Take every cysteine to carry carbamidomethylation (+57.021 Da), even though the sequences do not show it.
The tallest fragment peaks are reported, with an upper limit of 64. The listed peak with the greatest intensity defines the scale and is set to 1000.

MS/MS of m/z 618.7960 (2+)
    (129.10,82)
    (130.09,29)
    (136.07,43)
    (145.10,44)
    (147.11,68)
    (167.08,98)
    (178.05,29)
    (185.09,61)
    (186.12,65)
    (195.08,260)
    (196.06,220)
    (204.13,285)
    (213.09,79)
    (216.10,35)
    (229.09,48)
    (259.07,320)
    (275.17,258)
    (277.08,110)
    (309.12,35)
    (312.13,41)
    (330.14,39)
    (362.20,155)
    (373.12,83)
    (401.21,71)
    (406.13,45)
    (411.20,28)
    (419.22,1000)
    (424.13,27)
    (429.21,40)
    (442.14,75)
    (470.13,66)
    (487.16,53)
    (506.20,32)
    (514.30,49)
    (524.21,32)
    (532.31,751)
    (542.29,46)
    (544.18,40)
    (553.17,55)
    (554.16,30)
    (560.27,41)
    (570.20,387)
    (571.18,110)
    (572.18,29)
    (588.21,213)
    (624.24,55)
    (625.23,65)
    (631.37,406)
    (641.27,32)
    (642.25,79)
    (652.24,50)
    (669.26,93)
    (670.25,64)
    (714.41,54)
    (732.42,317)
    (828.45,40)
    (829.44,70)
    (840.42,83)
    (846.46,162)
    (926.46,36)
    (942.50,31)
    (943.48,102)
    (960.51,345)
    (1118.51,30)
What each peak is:
147.11  y1 +K
204.13  y2 +G
275.17  y3 +A
362.20  y4 +S
419.22  y5 +G
532.31  y6 +I
631.37  y7 +V
732.42  y8 +T
846.46  y9 +N
960.51  y10 +N
277.08  b2 +EM[Oxidation]
129.10  y1-H2O
130.09  y1-NH3
186.12  y2-H2O
401.21  y5-H2O
514.30  y6-H2O
714.41  y8-H2O
828.45  y9-H2O
829.44  y9-NH3
942.50  y10-H2O
943.48  y10-NH3
213.09  b2-CH4SO
259.07  b2-H2O
373.12  b3-H2O
487.16  b4-H2O
588.21  b5-H2O
216.10  NT internal
229.09  NN internal
312.13  NNT-H2O internal
330.14  NNT internal
429.21  NNTV internal
Leading candidate: EM[Oxidation]NNTVIGSAGK (prob. 0.99)
PTMs: oxidation on M2
Chemical formula: C49H85N15O20S
Monoisotopic mass: 1235.5816 Da
Bonds covered: 10 of 11
Source protein: Heavy metal efflux pump, CzcA family (Fjoh_4462, A5FBE9)
Observed mass: 1235.577 Da
Order not shown by the fragments: E1-M2

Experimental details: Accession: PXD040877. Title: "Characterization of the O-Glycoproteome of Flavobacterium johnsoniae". Sample species: Flavobacterium johnsoniae UW101. Digestion enzyme: trypsin. The instrument used was Orbitrap Fusion Lumos.